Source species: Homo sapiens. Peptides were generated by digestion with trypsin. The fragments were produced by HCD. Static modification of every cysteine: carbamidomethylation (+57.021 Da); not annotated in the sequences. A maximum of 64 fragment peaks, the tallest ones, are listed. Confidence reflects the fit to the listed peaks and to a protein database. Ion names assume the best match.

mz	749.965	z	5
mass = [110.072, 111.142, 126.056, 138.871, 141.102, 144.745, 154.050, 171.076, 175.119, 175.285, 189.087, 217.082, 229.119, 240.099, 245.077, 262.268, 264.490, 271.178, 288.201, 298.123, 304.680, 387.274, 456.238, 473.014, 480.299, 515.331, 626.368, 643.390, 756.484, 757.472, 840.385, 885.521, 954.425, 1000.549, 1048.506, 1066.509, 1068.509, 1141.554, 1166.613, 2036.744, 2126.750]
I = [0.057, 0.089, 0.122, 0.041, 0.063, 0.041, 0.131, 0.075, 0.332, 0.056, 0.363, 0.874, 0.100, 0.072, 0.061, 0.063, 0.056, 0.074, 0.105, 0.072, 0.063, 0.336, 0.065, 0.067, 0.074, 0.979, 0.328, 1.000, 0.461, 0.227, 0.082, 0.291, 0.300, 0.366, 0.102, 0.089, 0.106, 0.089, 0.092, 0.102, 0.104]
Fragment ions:
m/z 110.072: immonium H
m/z 175.119: y1
m/z 189.087: a2
m/z 217.082: b2
m/z 229.119: int. EV
m/z 245.077: int. DE
m/z 271.178: y2-NH3
m/z 288.201: y2
m/z 387.274: y3
m/z 515.331: y4
m/z 626.368: y5-NH3
m/z 643.390: y5
m/z 756.484: y6
m/z 885.521: y7
m/z 1000.549: y8
m/z 1048.506: b10-H2O
m/z 1066.509: b10
Proposed sequence: SEVEEGHGKLPSMPAAEEMHKNVEQDELQQVIR with an M+1 precursor (0.65) or SEVEEGHGKLPSMPAAEEMHKN[Deamidated]VEQDELQQVIR (0.15) or SEVEEGHGKLPSMPAAEEMHKNVEQ[Deamidated]DELQQVIR (0.05)
Protein match: Protein ITPRID2 (ITPRID2, P28290)
Residues: 1192-1224
Organism: Homo sapiens
Measured neutral mass: 3744.789 Da (M+1 peak)